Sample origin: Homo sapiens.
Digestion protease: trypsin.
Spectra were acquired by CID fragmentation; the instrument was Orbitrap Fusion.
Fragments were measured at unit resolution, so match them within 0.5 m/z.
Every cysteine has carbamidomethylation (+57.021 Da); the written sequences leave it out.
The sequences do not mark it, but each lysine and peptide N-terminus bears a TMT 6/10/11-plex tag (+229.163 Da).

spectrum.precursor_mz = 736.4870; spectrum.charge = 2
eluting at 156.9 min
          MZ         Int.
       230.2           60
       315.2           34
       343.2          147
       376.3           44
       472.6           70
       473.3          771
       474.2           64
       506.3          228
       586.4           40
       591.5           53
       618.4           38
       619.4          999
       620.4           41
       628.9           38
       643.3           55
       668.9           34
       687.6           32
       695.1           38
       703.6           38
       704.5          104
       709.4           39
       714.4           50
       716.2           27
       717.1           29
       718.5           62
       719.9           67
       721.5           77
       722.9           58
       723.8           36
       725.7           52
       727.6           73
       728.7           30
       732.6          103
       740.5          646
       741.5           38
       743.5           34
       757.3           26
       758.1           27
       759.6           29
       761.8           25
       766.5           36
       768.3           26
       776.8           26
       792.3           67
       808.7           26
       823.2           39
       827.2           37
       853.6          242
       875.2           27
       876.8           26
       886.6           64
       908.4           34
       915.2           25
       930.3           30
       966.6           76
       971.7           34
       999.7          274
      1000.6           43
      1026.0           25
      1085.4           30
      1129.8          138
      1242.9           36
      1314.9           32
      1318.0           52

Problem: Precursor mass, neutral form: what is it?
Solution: First m/z − 1.00728, then × 2: 1470.959 Da.

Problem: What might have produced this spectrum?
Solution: LYIIPGIPK (near certain, 99%)

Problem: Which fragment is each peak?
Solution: a1+ at 315.2 | b1+ at 343.2 | y1+ at 376.3 | y2+ at 473.3 | y2+ isotope at 474.2 | b2+ at 506.3 | y3+ at 586.4 | a3+ at 591.5 | b3+ at 619.4 | b3+ isotope at 620.4 | a4+ at 704.5 | prec-H2O++ at 727.6 | b4+ at 732.6 | y5+ at 740.5 | y5+ isotope at 741.5 | y6+ at 853.6 | b6+ at 886.6 | y7+ at 966.6 | a7+ at 971.7 | b7+ at 999.7 | b7+ isotope at 1000.6 | y8+ at 1129.8